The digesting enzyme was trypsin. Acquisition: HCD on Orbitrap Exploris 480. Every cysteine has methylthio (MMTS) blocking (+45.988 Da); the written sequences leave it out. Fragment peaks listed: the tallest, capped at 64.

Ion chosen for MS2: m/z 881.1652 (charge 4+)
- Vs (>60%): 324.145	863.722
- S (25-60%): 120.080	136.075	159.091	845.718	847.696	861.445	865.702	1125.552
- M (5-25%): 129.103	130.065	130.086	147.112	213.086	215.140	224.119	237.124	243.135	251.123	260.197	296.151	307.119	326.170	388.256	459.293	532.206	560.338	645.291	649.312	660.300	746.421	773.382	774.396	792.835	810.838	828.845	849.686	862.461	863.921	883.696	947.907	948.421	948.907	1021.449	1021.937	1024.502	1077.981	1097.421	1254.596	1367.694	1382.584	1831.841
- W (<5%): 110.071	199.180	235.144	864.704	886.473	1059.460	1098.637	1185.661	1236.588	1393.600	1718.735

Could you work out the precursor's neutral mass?
3520.632 Da = 4 × (m/z − 1.00728).

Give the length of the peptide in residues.
Length: 30 residues.

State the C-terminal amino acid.
K, that is, lysine.

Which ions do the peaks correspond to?
y1 at 147.112; y2 at 260.197; y4 at 388.256; y5 at 459.293; y6 at 560.338; y7 at 746.421; y8 at 861.445; y9 at 1024.502; y10 at 1125.552; y11 at 1254.596; y12 at 1367.694; b2 at 324.145; b5 at 649.312; b9 at 1097.421; b11 at 1382.584; b16 2+ at 947.907; b17 2+ at 1021.449; b18 2+ at 1077.981; y1-H2O at 129.103; y1-NH3 at 130.086; y11-H2O at 1236.588; a2 at 296.151; int PD at 213.086; int LE-CO at 215.140; int LE at 243.135; int PDI at 326.170; int PGDDF at 532.206; int PGDDFI at 645.291; Imm-H at 110.071; Imm-F at 120.080; Imm-Y at 136.075; Imm-W at 159.091

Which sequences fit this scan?
WHPDIPMACWVKPGDDFILETYDWTAGAIK, probability 0.99

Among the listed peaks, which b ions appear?
b2, b5, b9, b11, b16, b17 and b18.